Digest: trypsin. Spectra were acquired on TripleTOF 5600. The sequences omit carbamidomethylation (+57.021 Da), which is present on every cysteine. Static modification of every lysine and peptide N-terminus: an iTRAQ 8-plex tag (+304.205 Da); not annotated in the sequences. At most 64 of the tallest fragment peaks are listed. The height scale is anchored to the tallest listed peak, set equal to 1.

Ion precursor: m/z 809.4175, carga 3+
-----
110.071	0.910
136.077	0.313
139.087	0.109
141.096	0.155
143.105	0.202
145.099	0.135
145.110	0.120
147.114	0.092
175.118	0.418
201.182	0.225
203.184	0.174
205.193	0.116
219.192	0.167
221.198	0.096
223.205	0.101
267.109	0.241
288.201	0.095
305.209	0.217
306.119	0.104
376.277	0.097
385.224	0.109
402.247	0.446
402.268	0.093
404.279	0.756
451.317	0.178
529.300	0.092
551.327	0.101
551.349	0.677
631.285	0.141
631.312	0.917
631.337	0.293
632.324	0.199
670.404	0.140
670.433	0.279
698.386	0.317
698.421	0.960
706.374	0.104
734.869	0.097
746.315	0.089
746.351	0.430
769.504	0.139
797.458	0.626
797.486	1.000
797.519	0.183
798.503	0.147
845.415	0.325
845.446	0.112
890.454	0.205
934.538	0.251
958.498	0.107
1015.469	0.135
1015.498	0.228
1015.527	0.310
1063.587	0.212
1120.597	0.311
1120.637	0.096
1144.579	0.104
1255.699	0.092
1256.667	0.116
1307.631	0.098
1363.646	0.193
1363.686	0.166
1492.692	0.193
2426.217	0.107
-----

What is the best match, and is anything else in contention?
- VFFVHEGYQGLVDGGDNIR, 0.99

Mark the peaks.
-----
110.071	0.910 H immonium
136.077	0.313 Y immonium
139.087	0.109 unknown
141.096	0.155 unknown
143.105	0.202 unknown
145.099	0.135 unknown
145.110	0.120 unknown
147.114	0.092 unknown
175.118	0.418 y1
201.182	0.225 unknown
203.184	0.174 unknown
205.193	0.116 unknown
219.192	0.167 unknown
221.198	0.096 unknown
223.205	0.101 unknown
267.109	0.241 internal HE
288.201	0.095 y2
305.209	0.217 unknown
306.119	0.104 unknown
376.277	0.097 unknown
385.224	0.109 y3-NH3
402.247	0.446 y3
402.268	0.093 unknown
404.279	0.756 b1
451.317	0.178 unknown
529.300	0.092 unknown
551.327	0.101 unknown
551.349	0.677 b2
631.285	0.141 unknown
631.312	0.917 y6
631.337	0.293 unknown
632.324	0.199 unknown
670.404	0.140 unknown
670.433	0.279 a3
698.386	0.317 unknown
698.421	0.960 b3
706.374	0.104 b9 2+
734.869	0.097 b10 2+
746.315	0.089 unknown
746.351	0.430 y7
769.504	0.139 unknown
797.458	0.626 unknown
797.486	1.000 b4
797.519	0.183 unknown
798.503	0.147 unknown
845.415	0.325 y8
845.446	0.112 unknown
890.454	0.205 unknown
934.538	0.251 b5
958.498	0.107 y9
1015.469	0.135 unknown
1015.498	0.228 unknown
1015.527	0.310 y10
1063.587	0.212 b6
1120.597	0.311 b7
1120.637	0.096 unknown
1144.579	0.104 unknown
1255.699	0.092 unknown
1256.667	0.116 unknown
1307.631	0.098 unknown
1363.646	0.193 y13
1363.686	0.166 unknown
1492.692	0.193 y14
2426.217	0.107 unknown
-----

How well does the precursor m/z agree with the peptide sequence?
Theoretical m/z = 809.4184, thus error = -1.1 ppm.

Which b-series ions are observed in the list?
b1, b2, b3, b4, b5, b6, b7, b9 and b10.

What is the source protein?
ATP-dependent 6-phosphofructokinase (PFKM, A0ABI8AH60), residues 125 to 143.

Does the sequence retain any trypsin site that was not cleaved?
No missed cleavages.